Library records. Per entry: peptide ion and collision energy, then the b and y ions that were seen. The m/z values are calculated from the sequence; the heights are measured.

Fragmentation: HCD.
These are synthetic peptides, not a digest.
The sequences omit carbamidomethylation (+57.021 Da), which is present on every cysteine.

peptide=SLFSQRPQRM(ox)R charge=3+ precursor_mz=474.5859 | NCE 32
175.12 / 14 (y1);
201.12 / 47 (b2);
322.15 / 1 (y2);
348.19 / 3 (b3);
352.19 / 4 (y5++);
435.22 / 1 (b4);
478.26 / 1 (y3);
494.27 / 4 (y7++);
537.78 / 39 (y8++);
550.80 / 6 (b9++);
563.28 / 1 (b5);
611.32 / 100 (y9++);
624.32 / 3 (b10++);
667.86 / 3 (y10++);
703.37 / 3 (y5);
719.38 / 2 (b6);
859.47 / 1 (y6);
987.53 / 1 (y7)

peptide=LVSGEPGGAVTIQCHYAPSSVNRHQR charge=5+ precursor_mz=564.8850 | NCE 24
213.16 / 13 (b2);
486.26 / 11 (b5);
537.92 / 1 (y13+++);
540.79 / 5 (y9++);
576.31 / 4 (y10++);
618.30 / 23 (y15+++);
640.33 / 3 (b7);
651.99 / 100 (y16+++);
657.84 / 3 (y11++);
685.01 / 45 (y17+++);
697.35 / 12 (b8);
708.69 / 9 (y18+++);
726.37 / 3 (y12++);
727.70 / 14 (y19+++);
746.70 / 11 (y20+++);
768.39 / 19 (b9);
779.05 / 22 (y21+++);
806.38 / 4 (y13++);
870.41 / 5 (y14++);
870.92 / 4 (b17++);
926.95 / 2 (y15++);
977.48 / 2 (y16++)

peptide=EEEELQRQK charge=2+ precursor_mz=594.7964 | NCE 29
147.11 / 44 (y1);
259.09 / 64 (b2);
275.17 / 12 (y2);
431.27 / 41 (y3);
465.75 / 100 (y7++);
530.28 / 57 (y8++);
559.33 / 61 (y4);
672.42 / 55 (y5);
801.46 / 45 (y6);
914.42 / 14 (b7);
930.50 / 71 (y7);
1042.48 / 16 (b8)

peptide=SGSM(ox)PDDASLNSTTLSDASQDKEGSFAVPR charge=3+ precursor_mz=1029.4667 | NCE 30
175.12 / 16 (y1);
272.17 / 100 (y2);
371.24 / 24 (y3);
379.13 / 11 (b4);
442.28 / 16 (y4);
495.77 / 16 (y9++);
553.29 / 8 (y10++);
589.35 / 11 (y5);
660.83 / 17 (y12++);
676.38 / 15 (y6);
696.35 / 29 (y13++);
733.40 / 49 (y7);
753.86 / 10 (y14++);
797.38 / 35 (y15++);
853.92 / 14 (y16++);
862.44 / 32 (y8);
904.44 / 21 (y17++);
990.54 / 30 (y9);
998.48 / 11 (y19++);
1105.56 / 78 (y10);
1233.62 / 12 (y11);
1320.65 / 33 (y12);
1391.69 / 32 (y13);
1506.72 / 11 (y14);
1593.75 / 23 (y15);
1706.83 / 9 (y16)

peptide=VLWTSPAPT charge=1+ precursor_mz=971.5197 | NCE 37
120.07 / 1 (y1);
213.16 / 9 (b2);
217.12 / 100 (y2);
288.16 / 6 (y3);
385.21 / 7 (y4);
399.24 / 3 (b3);
472.24 / 2 (y5);
500.29 / 3 (b4);
587.32 / 1 (b5);
684.37 / 1 (b6);
755.41 / 1 (b7)

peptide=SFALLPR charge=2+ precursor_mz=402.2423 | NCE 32
175.12 / 10 (y1);
235.11 / 27 (b2);
249.67 / 1 (y4++);
272.17 / 18 (y2);
306.14 / 9 (b3);
385.26 / 19 (y3);
498.34 / 34 (y4);
569.38 / 100 (y5);
716.45 / 2 (y6)

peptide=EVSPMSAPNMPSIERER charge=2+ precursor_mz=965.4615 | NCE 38
175.12 / 100 (y1);
229.12 / 8 (b2);
304.16 / 25 (y2);
460.26 / 31 (y3);
614.81 / 70 (y10++);
650.33 / 25 (y11++);
693.84 / 28 (y12++);
799.37 / 12 (b8);
807.89 / 79 (y14++);
851.41 / 61 (y15++);
886.47 / 40 (y7);
900.94 / 42 (y16++);
1228.61 / 53 (y10)

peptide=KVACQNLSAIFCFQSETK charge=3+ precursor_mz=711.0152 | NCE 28
147.11 / 11 (y1);
248.16 / 10 (y2);
299.21 / 3 (b3);
351.17 / 6 (b6++);
377.20 / 3 (y3);
407.72 / 10 (b7++);
450.20 / 6 (y7++);
451.23 / 8 (b8++);
459.24 / 3 (b4);
464.24 / 20 (y4);
486.75 / 11 (b9++);
523.73 / 18 (y8++);
543.29 / 3 (b10++);
580.28 / 7 (y9++);
592.29 / 17 (y5);
616.83 / 4 (b11++);
696.84 / 3 (b12++);
701.34 / 27 (b6);
739.36 / 46 (y6);
770.38 / 4 (b13++);
814.42 / 13 (b7);
877.92 / 4 (b15++);
899.39 / 71 (y7);
901.46 / 12 (b8);
972.49 / 75 (b9);
1046.46 / 100 (y8);
1085.58 / 34 (b10);
1159.55 / 22 (y9);
1230.58 / 9 (y10);
1232.65 / 9 (b11);
1317.61 / 14 (y11)

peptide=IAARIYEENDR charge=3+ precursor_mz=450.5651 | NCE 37
175.12 / 55 (y1);
185.13 / 6 (b2);
290.15 / 3 (y2);
404.19 / 15 (y3);
412.27 / 10 (b4);
533.23 / 18 (y4);
547.76 / 2 (y8++);
583.28 / 31 (y9++);
618.80 / 100 (y10++);
662.27 / 16 (y5);
825.34 / 33 (y6);
938.42 / 22 (y7)

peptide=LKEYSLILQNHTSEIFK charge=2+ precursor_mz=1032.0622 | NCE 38
147.11 / 45 (y1);
242.19 / 71 (b2);
294.18 / 81 (y2);
371.23 / 100 (b3);
407.27 / 36 (y3);
621.32 / 25 (b5);
623.34 / 26 (y5);
724.39 / 30 (y6);
734.41 / 31 (b6);
861.45 / 36 (y7);
975.49 / 37 (y8);
1103.55 / 15 (y9);
1216.63 / 37 (y10);
1329.72 / 19 (y11)

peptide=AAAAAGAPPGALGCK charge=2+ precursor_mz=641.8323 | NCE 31
143.08 / 9 (b2);
147.11 / 1 (y1);
214.12 / 25 (b3);
285.16 / 20 (b4);
307.14 / 1 (y2);
351.68 / 1 (y7++);
356.19 / 5 (b5);
364.16 / 3 (y3);
400.21 / 7 (y8++);
413.21 / 19 (b6);
477.25 / 4 (y4);
484.25 / 7 (b7);
499.76 / 1 (y11++);
548.29 / 1 (y5);
605.31 / 4 (y6);
702.36 / 10 (y7);
799.41 / 100 (y8);
870.45 / 8 (y9);
927.47 / 29 (y10);
998.51 / 19 (y11);
1069.55 / 4 (y12);
1140.58 / 1 (y13)

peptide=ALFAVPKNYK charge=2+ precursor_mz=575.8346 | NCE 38
147.11 / 7 (y1);
185.13 / 27 (b2);
310.18 / 6 (y2);
325.19 / 6 (y5++);
332.20 / 30 (b3);
374.72 / 3 (y6++);
403.23 / 8 (b4);
410.24 / 1 (y7++);
421.25 / 1 (b8++);
424.22 / 29 (y3);
483.77 / 3 (y8++);
540.32 / 1 (y9++);
552.31 / 8 (y4);
649.37 / 100 (y5);
748.44 / 15 (y6);
819.47 / 12 (y7);
841.49 / 1 (b8);
966.54 / 9 (y8)

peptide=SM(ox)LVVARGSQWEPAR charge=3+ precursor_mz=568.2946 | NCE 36
175.12 / 17 (y1);
235.07 / 40 (b2);
246.16 / 1 (y2);
343.21 / 27 (y3);
348.16 / 13 (b3);
447.23 / 1 (b4);
472.25 / 4 (y4);
543.78 / 2 (y9++);
579.29 / 13 (y10++);
628.83 / 54 (y11++);
658.33 / 5 (y5);
678.36 / 73 (y12++);
734.90 / 100 (y13++);
786.39 / 1 (y6);
873.42 / 1 (y7);
930.44 / 11 (y8)

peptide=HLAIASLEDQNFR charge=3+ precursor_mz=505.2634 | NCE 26
175.12 / 10 (y1);
251.15 / 14 (b2);
253.66 / 1 (b5++);
282.65 / 3 (y4++);
297.17 / 6 (b6++);
322.19 / 26 (y2);
340.16 / 8 (y5++);
353.72 / 2 (b7++);
404.68 / 3 (y6++);
418.24 / 2 (b8++);
435.27 / 23 (b4);
436.23 / 27 (y3);
461.22 / 6 (y7++);
475.75 / 1 (b9++);
506.31 / 32 (b5);
539.78 / 1 (b10++);
564.29 / 36 (y4);
593.34 / 78 (b6);
596.80 / 1 (y10++);
679.32 / 100 (y5);
706.42 / 25 (b7);
808.36 / 85 (y6);
835.47 / 7 (b8);
921.44 / 7 (y7);
950.49 / 2 (b9);
1008.47 / 3 (y8);
1078.55 / 1 (b10);
1079.51 / 1 (y9);
1192.60 / 1 (y10)